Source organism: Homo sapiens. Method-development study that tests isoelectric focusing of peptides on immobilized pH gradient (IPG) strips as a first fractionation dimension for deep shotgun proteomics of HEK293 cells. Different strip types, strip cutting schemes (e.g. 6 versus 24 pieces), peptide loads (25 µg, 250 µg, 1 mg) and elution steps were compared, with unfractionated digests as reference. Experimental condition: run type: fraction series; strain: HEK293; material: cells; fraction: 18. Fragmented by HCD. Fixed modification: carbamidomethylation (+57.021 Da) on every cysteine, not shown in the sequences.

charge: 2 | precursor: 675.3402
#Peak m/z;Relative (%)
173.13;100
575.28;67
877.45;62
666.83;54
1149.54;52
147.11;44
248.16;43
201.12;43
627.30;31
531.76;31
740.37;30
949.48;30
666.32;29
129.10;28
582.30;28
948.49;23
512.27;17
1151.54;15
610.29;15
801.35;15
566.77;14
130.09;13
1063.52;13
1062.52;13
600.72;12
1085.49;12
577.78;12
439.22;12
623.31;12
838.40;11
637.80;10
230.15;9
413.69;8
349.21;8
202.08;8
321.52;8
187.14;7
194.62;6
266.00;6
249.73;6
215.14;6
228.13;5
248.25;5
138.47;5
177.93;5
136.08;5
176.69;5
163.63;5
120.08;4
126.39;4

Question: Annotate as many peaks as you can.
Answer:
- 147.11: y1 +K
- 248.16: y2 +T
- 349.21: y3 +T
- 512.27: y4 +Y
- 627.30: y5 +D
- 740.37: y6 +I
- 877.45: y7 +H
- 439.22: y7++
- 948.49: y8 +A
- 1062.52: y9 +N
- 531.76: y9++
- 1149.54: y10 +S
- 575.28: y10++
- 201.12: b2 +SL
- 610.29: b6
- 838.40: b8 +ID
- 129.10: y1-H2O
- 130.09: y1-NH3
- 230.15: y2-H2O
- 566.77: y10-NH3++
- 623.31: y11-NH3++
- 1085.49: b10-NH3
- 173.13: a2
- 582.30: a6
- 666.32: precursor-H2O++
- 666.83: precursor-NH3++
- 202.08: SN internal
- 136.08: immonium Y
- 1063.52: y9 isotope

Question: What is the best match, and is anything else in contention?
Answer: SLSNAHIDYTTK (confidence 0.99)

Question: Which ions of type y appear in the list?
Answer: y1, y2, y3, y4, y5, y6, y7, y8, y9 and y10.

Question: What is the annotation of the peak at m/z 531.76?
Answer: m/z 531.76: y9++, the last 9 residues (NAHIDYTTK), charge 2+.

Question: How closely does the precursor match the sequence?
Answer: Computed m/z 675.3384, giving +2.6 ppm error.